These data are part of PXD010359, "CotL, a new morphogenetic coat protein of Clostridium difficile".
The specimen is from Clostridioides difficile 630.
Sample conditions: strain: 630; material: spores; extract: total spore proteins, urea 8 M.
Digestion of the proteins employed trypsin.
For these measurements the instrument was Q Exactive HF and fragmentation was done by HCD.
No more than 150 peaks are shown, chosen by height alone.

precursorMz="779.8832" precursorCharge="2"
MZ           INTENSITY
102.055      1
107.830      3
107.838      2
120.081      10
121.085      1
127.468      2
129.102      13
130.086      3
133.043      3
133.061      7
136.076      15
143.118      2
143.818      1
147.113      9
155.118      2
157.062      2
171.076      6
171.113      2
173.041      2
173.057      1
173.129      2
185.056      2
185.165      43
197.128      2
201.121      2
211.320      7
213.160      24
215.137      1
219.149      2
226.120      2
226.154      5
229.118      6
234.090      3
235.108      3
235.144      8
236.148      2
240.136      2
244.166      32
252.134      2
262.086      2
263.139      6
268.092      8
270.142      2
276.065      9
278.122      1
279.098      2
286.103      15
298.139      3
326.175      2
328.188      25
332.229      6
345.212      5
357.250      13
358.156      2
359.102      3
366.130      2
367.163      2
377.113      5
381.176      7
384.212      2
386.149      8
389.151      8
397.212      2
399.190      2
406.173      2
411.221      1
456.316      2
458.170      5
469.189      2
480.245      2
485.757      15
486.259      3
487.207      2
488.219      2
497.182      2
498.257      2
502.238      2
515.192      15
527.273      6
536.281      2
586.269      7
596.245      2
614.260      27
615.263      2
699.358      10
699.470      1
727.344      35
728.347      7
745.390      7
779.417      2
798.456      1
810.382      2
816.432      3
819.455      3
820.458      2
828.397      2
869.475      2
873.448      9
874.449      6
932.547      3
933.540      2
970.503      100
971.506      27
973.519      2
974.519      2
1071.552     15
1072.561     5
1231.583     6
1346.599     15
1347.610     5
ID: VLDC[Carbamidomethyl]TPGAC[Carbamidomethyl]EVLPK [very high]
Precursor error: -0.8 ppm
Taxon: Clostridioides difficile
Peak assignments: 102.055 [imm. E], 129.102 [y1-H2O], 130.086 [y1-NH3], 133.043 [imm. C(cam)], 147.113 [y1], 185.165 [a2], 213.160 [b2], 226.120 [int PGA], 226.154 [y2-H2O], 229.118 [int LD], 234.090 [int C[Carbamidomethyl]T-CO], 244.166 [y2], 262.086 [int C[Carbamidomethyl]T], 276.065 [int DC[Carbamidomethyl]], 328.188 [b3], 357.250 [y3], 359.102 [int DC[Carbamidomethyl]T-H2O], 377.113 [int DC[Carbamidomethyl]T], 386.149 [int PGAC[Carbamidomethyl]], 389.151 [int LDC[Carbamidomethyl]], 456.316 [y4], 485.757 [y9++], 486.259 [y9++ isotope], 488.219 [b4], 515.192 [int PGAC[Carbamidomethyl]E], 527.273 [y10-H2O++], 536.281 [y10++], 614.260 [int PGAC[Carbamidomethyl]EV], 615.263 [int PGAC[Carbamidomethyl]EV isotope], 745.390 [y6], 816.432 [y7], 873.448 [y8], 874.449 [y8 isotope], 970.503 [y9], 971.506 [y9 isotope], 1071.552 [y10], 1072.561 [y10 isotope], 1231.583 [y11], 1346.599 [y12], 1347.610 [y12 isotope]